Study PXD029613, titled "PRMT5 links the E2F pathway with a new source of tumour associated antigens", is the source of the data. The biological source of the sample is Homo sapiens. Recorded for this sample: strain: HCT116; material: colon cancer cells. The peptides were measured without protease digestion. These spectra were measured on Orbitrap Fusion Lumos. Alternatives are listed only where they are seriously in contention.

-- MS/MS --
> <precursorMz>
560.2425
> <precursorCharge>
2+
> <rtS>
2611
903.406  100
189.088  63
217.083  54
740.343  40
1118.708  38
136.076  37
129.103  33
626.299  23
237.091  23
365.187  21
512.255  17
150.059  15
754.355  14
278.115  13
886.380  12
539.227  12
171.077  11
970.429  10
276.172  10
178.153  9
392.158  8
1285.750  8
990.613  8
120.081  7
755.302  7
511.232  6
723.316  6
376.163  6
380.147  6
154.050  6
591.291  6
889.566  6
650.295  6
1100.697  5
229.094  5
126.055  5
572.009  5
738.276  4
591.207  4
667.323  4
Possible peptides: {"SEYNNFKSM": "high, 99%"}
Bond coverage: 7 of 8
Species: Homo sapiens
Ion assignments:
ion	m/z
imm. F	120.081
imm. Y	136.076
y_1	150.059
a_2	189.088
b_2	217.083
int NN	229.094
y_2	237.091
int FK	276.172
int YN	278.115
y_3	365.187
int NNF	376.163
b_3	380.147
int YNN	392.158
y_4	512.255
int YNNF	539.227
b_5-NH3	591.207
y_5	626.299
y_6-NH3	723.316
b_6-NH3	738.276
y_6	740.343
b_6	755.302
y_7-NH3	886.380
y_7	903.406
b_8	970.429